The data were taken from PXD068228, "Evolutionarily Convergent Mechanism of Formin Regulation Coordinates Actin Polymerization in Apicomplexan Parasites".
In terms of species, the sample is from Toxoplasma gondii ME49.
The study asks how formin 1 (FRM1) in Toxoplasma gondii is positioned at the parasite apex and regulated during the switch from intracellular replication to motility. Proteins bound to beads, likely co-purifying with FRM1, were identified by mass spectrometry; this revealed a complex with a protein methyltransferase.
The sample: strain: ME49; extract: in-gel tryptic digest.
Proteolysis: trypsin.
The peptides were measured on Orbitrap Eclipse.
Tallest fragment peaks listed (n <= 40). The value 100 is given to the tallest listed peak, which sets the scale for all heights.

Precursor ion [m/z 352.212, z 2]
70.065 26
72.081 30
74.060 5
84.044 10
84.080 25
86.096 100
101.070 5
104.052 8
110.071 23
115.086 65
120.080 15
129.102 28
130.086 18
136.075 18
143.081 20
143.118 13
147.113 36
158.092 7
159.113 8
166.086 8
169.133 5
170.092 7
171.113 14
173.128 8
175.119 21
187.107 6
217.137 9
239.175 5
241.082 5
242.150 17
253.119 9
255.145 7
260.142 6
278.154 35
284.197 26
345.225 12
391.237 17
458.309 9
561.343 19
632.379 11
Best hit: AAGLLMK
P(correct): 99%
Mods: none | Calculated mass: 702.4098 Da | Explained intensity: 64% | Bond coverage: 5 of 6 | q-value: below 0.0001 | Source protein: Phosphoglycerate kinase (PGKI, A0A125YVB9) | Position in protein: 185-191 | Taxon: Toxoplasma gondii
Annotation: 84.080 = imm K-NH3 | 86.096 = imm L/I | 104.052 = imm M | 115.086 = a2 | 129.102 = y1-H2O | 130.086 = y1-NH3 | 143.081 = b2 | 143.118 = int(GL-CO) | 147.113 = y1 | 171.113 = int(GL) | 242.150 = int(AGL) | 260.142 = y2-H2O | 278.154 = y2 | 284.197 = int(GLL) | 391.237 = y3 | 561.343 = y5 | 632.379 = y6